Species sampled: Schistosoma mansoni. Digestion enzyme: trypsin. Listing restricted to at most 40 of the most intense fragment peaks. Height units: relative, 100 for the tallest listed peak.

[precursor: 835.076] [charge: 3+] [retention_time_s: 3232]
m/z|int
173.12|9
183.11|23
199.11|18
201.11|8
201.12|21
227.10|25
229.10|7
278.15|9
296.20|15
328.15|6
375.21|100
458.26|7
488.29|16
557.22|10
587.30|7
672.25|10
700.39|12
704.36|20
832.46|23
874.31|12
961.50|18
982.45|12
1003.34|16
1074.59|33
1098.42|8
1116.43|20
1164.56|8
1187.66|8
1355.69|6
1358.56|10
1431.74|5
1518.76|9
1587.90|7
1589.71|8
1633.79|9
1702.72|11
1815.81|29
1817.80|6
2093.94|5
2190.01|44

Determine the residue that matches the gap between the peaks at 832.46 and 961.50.
The observed gap, 129.04, agrees with the residue mass of glutamate (E), 129.04.

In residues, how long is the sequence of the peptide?
A total of 22 residues.

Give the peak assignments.
b2-H2O = 183.11; internal PE-CO = 199.11; internal PM-CO = 201.11; b2 = 201.12; internal PE = 227.10; internal PM = 229.10; y2 = 278.15; b3-H2O = 296.20; internal PET = 328.15; y3 = 375.21; internal LEKS = 458.26; y4 = 488.29; internal PETND = 557.22; internal PETNDD = 672.25; y6 = 704.36; y7 = 832.46; y8 = 961.50; y17++ = 982.45; y9 = 1074.59; y10 = 1187.66; y12 = 1431.74; y13 = 1518.76; y14 = 1633.79; y19 = 2190.01

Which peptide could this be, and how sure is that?
VTIPETNDDSDEILEKSEIPMK
P(correct): 0.99

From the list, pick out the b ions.
b2.